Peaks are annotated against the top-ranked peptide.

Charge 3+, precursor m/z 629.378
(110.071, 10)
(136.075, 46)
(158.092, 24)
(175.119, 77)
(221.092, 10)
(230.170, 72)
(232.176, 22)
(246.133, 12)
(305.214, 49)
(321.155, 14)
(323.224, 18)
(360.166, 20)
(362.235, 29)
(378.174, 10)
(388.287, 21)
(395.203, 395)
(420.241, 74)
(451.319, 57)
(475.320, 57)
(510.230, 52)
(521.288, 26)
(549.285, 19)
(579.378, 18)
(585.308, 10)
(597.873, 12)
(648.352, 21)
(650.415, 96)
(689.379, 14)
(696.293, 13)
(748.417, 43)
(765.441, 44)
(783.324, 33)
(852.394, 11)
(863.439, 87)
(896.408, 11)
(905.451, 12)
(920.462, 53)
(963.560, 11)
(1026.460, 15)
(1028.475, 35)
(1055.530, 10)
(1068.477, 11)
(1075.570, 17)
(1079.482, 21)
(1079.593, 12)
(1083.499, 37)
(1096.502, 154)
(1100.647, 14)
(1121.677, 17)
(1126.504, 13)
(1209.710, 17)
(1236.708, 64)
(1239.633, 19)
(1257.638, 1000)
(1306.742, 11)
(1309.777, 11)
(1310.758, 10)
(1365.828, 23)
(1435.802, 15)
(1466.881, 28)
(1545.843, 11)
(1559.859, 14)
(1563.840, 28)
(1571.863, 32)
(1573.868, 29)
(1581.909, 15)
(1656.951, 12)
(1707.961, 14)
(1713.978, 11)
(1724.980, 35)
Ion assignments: [(451.319, "y1 +K(tmtpro)"), (579.378, "y2 +Q"), (650.415, "y3 +A"), (765.441, "y4 +N(deam)"), (1365.828, "y7 +PAK(tmtpro)"), (1466.881, "y8 +T"), (420.241, "b1 +(tmtpro)-D"), (521.288, "b2 +T"), (689.379, "b4 +PA"), (1121.677, "b5 +K(tmtpro)"), (1236.708, "b6 +N(deam)"), (1435.802, "b8 +AQ"), (748.417, "y4-17"), (305.214, "intact tag")]
Peptide call: (tmtpro)-DTPAK(tmtpro)N(deam)AQK(tmtpro)
Posterior probability: 0.99
PTMs: a TMTpro tag on the N-terminus, a TMTpro tag on K5, deamidation on N6 and a TMTpro tag on K9
Molecular formula: C64[13C]21H143N15[15N]6O25
Calculated mass: 1885.1091 Da
Intensity explained: 17%
Cleavages seen: 7 of 8
Protein: Nucleophosmin (Npm1, Q61937)
Neutral mass: 1885.112 Da
Stretches of unproven order: P3-A4

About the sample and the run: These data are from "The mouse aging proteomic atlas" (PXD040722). Species: Mus musculus. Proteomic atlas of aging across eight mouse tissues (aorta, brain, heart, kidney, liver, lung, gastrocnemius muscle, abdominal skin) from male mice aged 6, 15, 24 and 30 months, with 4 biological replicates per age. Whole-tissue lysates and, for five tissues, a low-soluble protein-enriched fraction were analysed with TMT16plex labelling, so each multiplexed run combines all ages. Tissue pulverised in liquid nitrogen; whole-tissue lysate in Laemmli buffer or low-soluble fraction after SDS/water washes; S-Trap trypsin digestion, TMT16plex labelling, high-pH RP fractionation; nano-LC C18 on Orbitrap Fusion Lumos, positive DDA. The sample: strain: C57BL/6J; genotype: wild type; mixed in run: ages 6, 15, 24 and 30 months. Enzyme used for proteolysis: trypsin. The peptides were measured on Orbitrap Fusion Lumos.